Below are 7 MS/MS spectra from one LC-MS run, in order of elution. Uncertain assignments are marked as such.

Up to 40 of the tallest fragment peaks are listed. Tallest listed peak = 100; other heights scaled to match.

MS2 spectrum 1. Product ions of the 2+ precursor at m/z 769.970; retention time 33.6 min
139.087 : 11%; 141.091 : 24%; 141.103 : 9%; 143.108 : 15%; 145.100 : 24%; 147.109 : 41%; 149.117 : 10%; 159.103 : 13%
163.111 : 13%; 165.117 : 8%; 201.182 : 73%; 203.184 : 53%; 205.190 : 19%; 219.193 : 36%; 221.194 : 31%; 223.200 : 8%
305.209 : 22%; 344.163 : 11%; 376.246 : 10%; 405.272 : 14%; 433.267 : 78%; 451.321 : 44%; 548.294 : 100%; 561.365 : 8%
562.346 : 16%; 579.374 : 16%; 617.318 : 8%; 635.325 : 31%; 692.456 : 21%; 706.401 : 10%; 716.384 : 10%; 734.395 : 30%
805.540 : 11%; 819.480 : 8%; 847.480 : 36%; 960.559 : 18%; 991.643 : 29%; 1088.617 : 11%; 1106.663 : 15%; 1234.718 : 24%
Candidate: [iTRAQ8plex]-QN[Deamidated]SVLLQK[iTRAQ8plex]
Confidence: 0.99
PTMs: an iTRAQ 8-plex tag on the N-terminus, deamidation on N2 and an iTRAQ 8-plex tag on K8; Bond coverage: 7 of 7; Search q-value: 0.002
Marked peaks:
579.37: y2
692.46: y3
805.54: y4
991.64: y6
1106.66: y7
433.27: b1
548.29: b2
635.33: b3
734.40: b4
847.48: b5
960.56: b6
1088.62: b7
561.37: y2-H2O
562.35: y2-NH3
617.32: b3-H2O
716.38: b4-H2O
405.27: a1
706.40: a4
819.48: a5
305.21: whole tag

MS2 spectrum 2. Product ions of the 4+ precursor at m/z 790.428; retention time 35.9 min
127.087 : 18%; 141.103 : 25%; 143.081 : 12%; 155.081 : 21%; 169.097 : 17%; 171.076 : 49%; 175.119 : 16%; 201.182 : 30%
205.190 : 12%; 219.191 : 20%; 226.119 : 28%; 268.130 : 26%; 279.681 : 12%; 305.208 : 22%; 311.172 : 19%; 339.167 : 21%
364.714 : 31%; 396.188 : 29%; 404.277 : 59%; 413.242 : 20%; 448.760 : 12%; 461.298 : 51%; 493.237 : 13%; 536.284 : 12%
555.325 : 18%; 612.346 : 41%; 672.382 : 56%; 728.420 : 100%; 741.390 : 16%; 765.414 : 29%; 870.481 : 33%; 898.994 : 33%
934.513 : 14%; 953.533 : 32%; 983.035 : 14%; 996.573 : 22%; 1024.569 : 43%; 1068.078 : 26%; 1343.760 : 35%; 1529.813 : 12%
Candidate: [iTRAQ8plex]-VGPP[Oxidation]GPAGAP[Oxidation]GPAGPLGEP[Oxidation]GK[iTRAQ8plex]EGPP[Oxidation]GLR
Confidence: 0.65
Marked peaks:
175.12: y1
555.33: y5
612.35: y6
741.39: y7
1343.76: y10
672.38: y10++
1529.81: y12
765.41: y12++
870.48: y14++
898.99: y15++
934.51: y16++
983.04: y17++
1068.08: y19++
404.28: b1
461.30: b2
728.42: b5
953.53: b8
1024.57: b9
996.57: a9
127.09: internal-GP-CO
141.10: internal-PA-CO
143.08: internal-P[Oxidation]G-CO
155.08: internal-GP
169.10: internal-PA
171.08: internal-P[Oxidation]G
226.12: internal-GPA
268.13: internal-GPP[Oxidation]
339.17: internal-P[Oxidation]GPA
396.19: internal-P[Oxidation]GPAG
493.24: internal-PP[Oxidation]GPAG

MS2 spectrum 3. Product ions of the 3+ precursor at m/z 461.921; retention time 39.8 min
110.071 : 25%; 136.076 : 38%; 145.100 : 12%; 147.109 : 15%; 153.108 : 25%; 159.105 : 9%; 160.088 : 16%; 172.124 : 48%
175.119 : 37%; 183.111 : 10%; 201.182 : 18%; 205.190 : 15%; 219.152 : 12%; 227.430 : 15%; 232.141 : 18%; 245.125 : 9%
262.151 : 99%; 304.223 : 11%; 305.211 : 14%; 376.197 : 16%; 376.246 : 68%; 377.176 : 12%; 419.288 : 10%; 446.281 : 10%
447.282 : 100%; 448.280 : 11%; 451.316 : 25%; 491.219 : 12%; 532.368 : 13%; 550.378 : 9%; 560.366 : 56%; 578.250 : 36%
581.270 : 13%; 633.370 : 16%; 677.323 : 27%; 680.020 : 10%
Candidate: [iTRAQ8plex]-AALFVSNN[Deamidated]SR
Confidence: 0.95
PTMs: an iTRAQ 8-plex tag on the N-terminus and deamidation on N8; Bond coverage: 9 of 9
Marked peaks:
175.12: y1
262.15: y2
377.18: y3
491.22: y4
578.25: y5
677.32: y6
376.25: b1
447.28: b2
560.37: b3
245.13: y2-NH3
419.29: a2
532.37: a3
305.21: whole tag

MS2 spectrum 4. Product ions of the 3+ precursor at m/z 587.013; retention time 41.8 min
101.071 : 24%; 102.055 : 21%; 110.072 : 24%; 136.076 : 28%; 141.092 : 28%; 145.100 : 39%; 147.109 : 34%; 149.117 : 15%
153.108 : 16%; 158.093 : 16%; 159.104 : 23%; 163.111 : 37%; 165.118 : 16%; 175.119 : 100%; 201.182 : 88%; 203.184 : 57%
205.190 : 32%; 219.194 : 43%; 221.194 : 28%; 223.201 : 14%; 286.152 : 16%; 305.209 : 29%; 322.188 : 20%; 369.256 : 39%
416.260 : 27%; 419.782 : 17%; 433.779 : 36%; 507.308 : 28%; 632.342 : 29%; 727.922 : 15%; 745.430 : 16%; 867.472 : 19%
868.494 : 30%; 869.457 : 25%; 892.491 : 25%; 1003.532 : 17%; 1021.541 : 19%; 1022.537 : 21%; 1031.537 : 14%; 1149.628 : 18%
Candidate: [iTRAQ8plex]-K[iTRAQ8plex]EFLSELQR via the M+1 peak
Confidence: 0.99
PTMs: an iTRAQ 8-plex tag on the N-terminus and an iTRAQ 8-plex tag on K1; Bond coverage: 6 of 8; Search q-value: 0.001
Marked peaks:
175.12: y1
416.26: y3
632.34: y5
745.43: y6
892.49: y7
1021.54: y8
369.26: b1++
433.78: b2++
507.31: b3++
158.09: y1-NH3
286.15: y2-NH3
1003.53: y8-H2O
101.07: immonium Q
102.06: immonium E
1022.54: y8 iso1

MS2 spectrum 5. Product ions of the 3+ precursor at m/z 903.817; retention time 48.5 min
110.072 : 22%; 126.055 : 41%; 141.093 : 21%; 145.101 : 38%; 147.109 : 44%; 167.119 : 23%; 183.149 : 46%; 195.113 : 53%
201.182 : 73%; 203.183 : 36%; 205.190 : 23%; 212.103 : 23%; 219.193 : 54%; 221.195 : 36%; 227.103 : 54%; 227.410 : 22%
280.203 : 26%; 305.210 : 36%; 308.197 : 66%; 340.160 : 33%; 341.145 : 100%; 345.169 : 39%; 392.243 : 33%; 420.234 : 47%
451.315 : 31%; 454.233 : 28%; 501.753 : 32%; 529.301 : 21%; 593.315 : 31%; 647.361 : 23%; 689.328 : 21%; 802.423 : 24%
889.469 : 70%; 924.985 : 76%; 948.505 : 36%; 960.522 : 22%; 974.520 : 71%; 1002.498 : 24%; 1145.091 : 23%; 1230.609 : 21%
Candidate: [iTRAQ8plex]-DLNGPFPNQLETDPSLDVK[iTRAQ8plex] via the M+2 peak
Confidence: 0.35
Marked peaks:
451.32: y1
420.23: b1
647.36: b3
948.51: b6
392.24: a1
305.21: whole tag

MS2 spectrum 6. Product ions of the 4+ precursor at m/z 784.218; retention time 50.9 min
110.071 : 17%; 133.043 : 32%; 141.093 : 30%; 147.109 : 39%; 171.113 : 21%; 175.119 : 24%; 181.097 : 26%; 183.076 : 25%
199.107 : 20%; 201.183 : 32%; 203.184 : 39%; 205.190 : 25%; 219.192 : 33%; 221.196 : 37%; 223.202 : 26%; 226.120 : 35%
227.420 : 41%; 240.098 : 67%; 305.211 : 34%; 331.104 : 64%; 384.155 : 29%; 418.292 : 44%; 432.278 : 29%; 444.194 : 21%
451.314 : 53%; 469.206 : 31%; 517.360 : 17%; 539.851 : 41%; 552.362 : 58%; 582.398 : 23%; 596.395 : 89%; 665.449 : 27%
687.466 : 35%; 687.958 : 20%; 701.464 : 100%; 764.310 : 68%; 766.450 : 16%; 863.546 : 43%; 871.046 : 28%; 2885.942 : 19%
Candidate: [iTRAQ8plex]-LVEK[iTRAQ8plex]LPLPQNETLADPTLTK[iTRAQ8plex] via the M+1 peak
Confidence: 0.90
PTMs: an iTRAQ 8-plex tag on the N-terminus, an iTRAQ 8-plex tag on K4 and an iTRAQ 8-plex tag on K20; Bond coverage: 10 of 19; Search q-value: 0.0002
Marked peaks:
451.31: y1
552.36: y2
665.45: y3
863.55: y5
432.28: y5++
418.29: b1
517.36: b2
539.85: b4++
596.40: b5++
701.46: b7++
871.05: b10++
305.21: whole tag

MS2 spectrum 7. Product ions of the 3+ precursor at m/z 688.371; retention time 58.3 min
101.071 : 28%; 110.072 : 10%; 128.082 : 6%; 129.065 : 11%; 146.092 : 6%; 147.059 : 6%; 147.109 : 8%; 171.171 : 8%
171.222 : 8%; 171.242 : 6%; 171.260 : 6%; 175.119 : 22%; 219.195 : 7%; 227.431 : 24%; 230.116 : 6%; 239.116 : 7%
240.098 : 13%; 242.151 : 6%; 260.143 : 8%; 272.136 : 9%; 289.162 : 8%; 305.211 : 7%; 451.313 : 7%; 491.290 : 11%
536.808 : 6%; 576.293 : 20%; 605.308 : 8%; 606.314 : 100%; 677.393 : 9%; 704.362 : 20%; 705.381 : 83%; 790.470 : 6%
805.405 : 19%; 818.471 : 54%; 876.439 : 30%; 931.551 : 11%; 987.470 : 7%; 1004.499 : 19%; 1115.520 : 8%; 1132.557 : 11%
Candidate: [iTRAQ8plex]-WDVLIQQATQC[Propionamide]LNR
Confidence: 0.75
Marked peaks:
175.12: y1
289.16: y2
576.29: y4
704.36: y5
805.41: y6
876.44: y7
1004.50: y8
1132.56: y9
491.29: b1
606.31: b2
705.38: b3
818.47: b4
931.55: b5
272.14: y2-NH3
987.47: y8-NH3
1115.52: y9-NH3
677.39: a3
230.12: internal-TQ
242.15: internal-IQ
101.07: immonium Q
305.21: whole tag

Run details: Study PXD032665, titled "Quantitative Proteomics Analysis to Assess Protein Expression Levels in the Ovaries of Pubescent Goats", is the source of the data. Sample source (organism): Capra hircus. Sample conditions: strain: Anhui white goat; material: ovary; itraq mix: prepubertal and pubertal ovaries. Enzyme: trypsin. The spectra were recorded on Q Exactive HF.